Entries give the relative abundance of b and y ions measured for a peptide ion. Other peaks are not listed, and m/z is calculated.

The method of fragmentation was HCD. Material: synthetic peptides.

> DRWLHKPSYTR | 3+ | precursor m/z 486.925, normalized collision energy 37
- 175.119 | 20 (y1)
- 272.135 | 12 (b2)
- 276.167 | 3 (y2)
- 312.161 | 12 (y5++)
- 354.682 | 2 (b5++)
- 376.208 | 2 (y6++)
- 418.730 | 10 (b6++)
- 439.230 | 9 (y3)
- 458.215 | 9 (b3)
- 526.262 | 26 (y4)
- 571.299 | 25 (b4)
- 594.320 | 2 (y9++)
- 623.315 | 100 (y5)
- 708.358 | 20 (b5)
- 751.410 | 5 (y6)
- 836.453 | 6 (b6)

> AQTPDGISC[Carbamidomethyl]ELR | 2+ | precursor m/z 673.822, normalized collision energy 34
- 175.119 | 15 (y1)
- 200.103 | 68 (b2)
- 288.203 | 20 (y2)
- 301.151 | 16 (b3)
- 417.246 | 4 (y3)
- 523.750 | 25 (y9++)
- 574.274 | 7 (y10++)
- 577.276 | 8 (y4)
- 664.308 | 50 (y5)
- 777.392 | 6 (y6)
- 834.414 | 82 (y7)
- 949.441 | 40 (y8)
- 1046.494 | 100 (y9)
- 1147.541 | 27 (y10)

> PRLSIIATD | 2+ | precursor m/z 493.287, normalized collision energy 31
- 134.045 | 13 (y1)
- 235.092 | 66 (y2)
- 254.161 | 3 (b2)
- 306.130 | 6 (y3)
- 340.726 | 9 (b6++)
- 376.245 | 5 (b7++)
- 426.769 | 9 (b8++)
- 454.277 | 4 (b4)
- 567.361 | 54 (b5)
- 680.445 | 79 (b6)
- 751.482 | 100 (b7)
- 852.530 | 4 (b8)

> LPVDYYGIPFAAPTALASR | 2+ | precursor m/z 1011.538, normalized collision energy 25
- 211.144 | 2 (b2)
- 262.151 | 1 (y2)
- 310.213 | 2 (b3)
- 333.188 | 2 (y3)
- 425.239 | 4 (b4)
- 588.303 | 6 (b5)
- 715.410 | 8 (y7)
- 751.366 | 7 (b6)
- 786.447 | 6 (y8)
- 808.388 | 17 (b7)
- 857.484 | 3 (y9)
- 921.472 | 40 (b8)
- 954.996 | 2 (y18++)
- 1004.552 | 2 (y10)
- 1101.605 | 100 (y11)
- 1214.689 | 4 (y12)
- 1236.630 | 2 (b11)
- 1271.711 | 14 (y13)
- 1307.667 | 2 (b12)
- 1434.774 | 6 (y14)
- 1597.837 | 2 (y15)
- 1712.864 | 2 (y16)

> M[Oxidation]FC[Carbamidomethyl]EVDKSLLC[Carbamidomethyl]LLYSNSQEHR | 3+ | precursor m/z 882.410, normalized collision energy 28
- 175.119 | 15 (y1)
- 295.111 | 11 (b2)
- 312.178 | 11 (y2)
- 429.197 | 7 (y7++)
- 441.220 | 4 (y3)
- 455.142 | 15 (b3)
- 510.728 | 26 (y8++)
- 563.749 | 7 (b9++)
- 567.270 | 11 (y9++)
- 584.184 | 11 (b4)
- 620.291 | 11 (b10++)
- 656.311 | 11 (y5)
- 683.253 | 15 (b5)
- 700.306 | 33 (b11++)
- 756.848 | 22 (b12++)
- 770.354 | 22 (y6)
- 798.280 | 7 (b6)
- 813.390 | 11 (b13++)
- 816.912 | 7 (y13++)
- 857.386 | 70 (y7)
- 860.428 | 15 (y14++)
- 924.475 | 11 (y15++)
- 981.989 | 15 (y16++)
- 1020.449 | 100 (y8)
- 1031.523 | 11 (y17++)
- 1096.044 | 19 (y18++)
- 1126.491 | 11 (b9)
- 1133.533 | 44 (y9)
- 1176.060 | 26 (y19++)
- 1239.575 | 15 (b10)
- 1246.617 | 19 (y10)
- 1406.648 | 15 (y11)
- 1512.690 | 7 (b12)
- 1519.732 | 7 (y12)